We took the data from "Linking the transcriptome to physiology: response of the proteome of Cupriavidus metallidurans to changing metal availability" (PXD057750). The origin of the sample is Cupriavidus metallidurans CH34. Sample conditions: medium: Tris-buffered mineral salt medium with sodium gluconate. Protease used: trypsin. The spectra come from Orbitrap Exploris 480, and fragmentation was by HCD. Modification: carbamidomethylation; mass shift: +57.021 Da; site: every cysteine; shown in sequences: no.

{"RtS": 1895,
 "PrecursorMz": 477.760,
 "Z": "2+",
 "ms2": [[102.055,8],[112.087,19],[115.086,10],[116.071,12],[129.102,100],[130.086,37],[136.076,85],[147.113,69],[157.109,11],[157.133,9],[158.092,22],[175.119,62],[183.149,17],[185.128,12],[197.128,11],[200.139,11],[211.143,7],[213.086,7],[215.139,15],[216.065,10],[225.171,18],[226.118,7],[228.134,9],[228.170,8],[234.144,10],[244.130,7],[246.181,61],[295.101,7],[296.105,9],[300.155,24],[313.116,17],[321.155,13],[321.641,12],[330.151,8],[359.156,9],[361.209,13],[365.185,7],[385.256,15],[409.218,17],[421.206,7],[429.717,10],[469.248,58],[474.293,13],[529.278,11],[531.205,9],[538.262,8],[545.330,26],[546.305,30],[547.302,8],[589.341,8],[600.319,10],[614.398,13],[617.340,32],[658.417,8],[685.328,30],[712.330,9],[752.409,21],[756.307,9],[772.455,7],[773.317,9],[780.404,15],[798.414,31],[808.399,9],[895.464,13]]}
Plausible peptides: {"RIFEAYR": "99%"}
Share of listed intensity explained: 40%
Bonds covered: 6 of 6
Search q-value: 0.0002
Precursor neutral mass: 953.505 Da
Order not shown by the fragments: none
Fragment assignments:
- imm. E, 102.055
- imm. R-17, 112.087
- imm. Y, 136.076
- y1-18, 157.109
- y1-17, 158.092
- y1, 175.119
- y2-17, 321.155
- y3, 409.218
- precursor-17^2+, 469.248
- b4-17, 529.278
- y4, 538.262
- b4, 546.305
- a5, 589.341
- b5-17, 600.319
- b5, 617.340
- y5, 685.328
- a6, 752.409
- b6, 780.404
- y6, 798.414